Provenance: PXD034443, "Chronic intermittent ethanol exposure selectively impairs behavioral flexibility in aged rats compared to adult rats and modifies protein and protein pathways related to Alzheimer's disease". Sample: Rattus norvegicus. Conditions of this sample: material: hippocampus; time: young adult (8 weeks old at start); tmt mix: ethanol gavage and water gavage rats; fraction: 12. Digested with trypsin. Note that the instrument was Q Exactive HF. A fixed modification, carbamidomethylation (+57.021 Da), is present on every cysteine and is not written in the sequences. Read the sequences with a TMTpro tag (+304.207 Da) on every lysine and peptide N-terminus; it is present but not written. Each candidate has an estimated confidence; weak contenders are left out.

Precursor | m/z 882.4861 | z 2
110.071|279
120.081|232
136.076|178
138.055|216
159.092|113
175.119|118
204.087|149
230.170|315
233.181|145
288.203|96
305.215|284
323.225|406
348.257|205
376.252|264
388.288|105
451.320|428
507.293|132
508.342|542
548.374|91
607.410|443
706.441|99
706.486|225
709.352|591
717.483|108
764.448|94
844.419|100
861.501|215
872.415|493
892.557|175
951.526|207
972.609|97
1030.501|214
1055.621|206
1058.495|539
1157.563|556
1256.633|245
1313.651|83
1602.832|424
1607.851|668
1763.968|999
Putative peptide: AMSDYWVVGK
P(correct): 99%
Calculated mass: 1762.9573 Da
Cleavages seen: 8 of 9
Explained peaks: Imm-Y = 136.076 | Imm-W = 159.092 | tag ion = 305.215 | a1 = 348.257 | b1 = 376.252 | y1 = 451.320 | b2 = 507.293 | y2 = 508.342 | y3 = 607.410 | y4 = 706.486 | b4 = 709.352 | a5 = 844.419 | b5 = 872.415 | y5 = 892.557 | a6 = 1030.501 | y6 = 1055.621 | b6 = 1058.495 | b7 = 1157.563 | b8 = 1256.633 | b9 = 1313.651 | precursor = 1763.968